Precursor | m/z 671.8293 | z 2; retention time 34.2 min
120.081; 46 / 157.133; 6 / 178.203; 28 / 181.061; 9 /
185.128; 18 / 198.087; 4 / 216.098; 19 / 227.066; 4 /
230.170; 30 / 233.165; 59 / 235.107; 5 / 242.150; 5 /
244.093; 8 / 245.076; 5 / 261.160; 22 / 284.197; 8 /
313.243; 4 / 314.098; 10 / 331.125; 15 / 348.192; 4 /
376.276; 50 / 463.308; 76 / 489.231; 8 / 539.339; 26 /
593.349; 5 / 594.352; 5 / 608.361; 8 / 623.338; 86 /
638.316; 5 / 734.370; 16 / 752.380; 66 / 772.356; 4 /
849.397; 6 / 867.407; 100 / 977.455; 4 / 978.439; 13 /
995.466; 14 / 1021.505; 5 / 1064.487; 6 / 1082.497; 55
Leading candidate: LFSQDEC[Carbamidomethyl]SK[TMT6plex]
Conf.: near certain
Formula: C54[13C]4H92N13[15N]O20S
Monoisotopic mass: 1341.6438 Da
Matched intensity: 83%
Backbone bonds with an ion: 7 of 8
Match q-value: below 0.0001
Measured neutral mass: 1341.644 Da
Residues the ladder does not order: L1-F2
Peak labels:
- 376.276: y1
- 463.308: y2
- 623.338: y3
- 752.380: y4
- 867.407: y5
- 995.466: y6
- 1082.497: y7
- 261.160: b2
- 348.192: b3
- 734.370: y4-18
- 849.397: y5-18
- 977.455: y6-18
- 978.439: y6-17
- 489.231: y6-18^2
- 1064.487: y7-18
- 233.165: a2
- 198.087: int. SQ-18
- 216.098: int. SQ
- 227.066: int. DE-18
- 235.107: int. FS
- 244.093: int. QD
- 245.076: int. DE
- 331.125: int. SQD
- 120.081: immonium F
- 230.170: whole tag

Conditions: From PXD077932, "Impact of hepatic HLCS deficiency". Sample: Mus musculus. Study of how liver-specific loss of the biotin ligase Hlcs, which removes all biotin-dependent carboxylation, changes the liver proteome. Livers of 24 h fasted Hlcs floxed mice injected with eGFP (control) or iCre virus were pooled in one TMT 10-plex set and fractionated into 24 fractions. Recorded for this sample: run type: fraction series; material: liver; genotype: Hlcs floxed; time: 24 h fasted; tmt mix: eGFP-injected control and iCre-injected Hlcs liver knockout; fraction: 20. Digestion enzyme: trypsin. The instrument was Orbitrap Fusion Lumos, and the fragmentation method was HCD.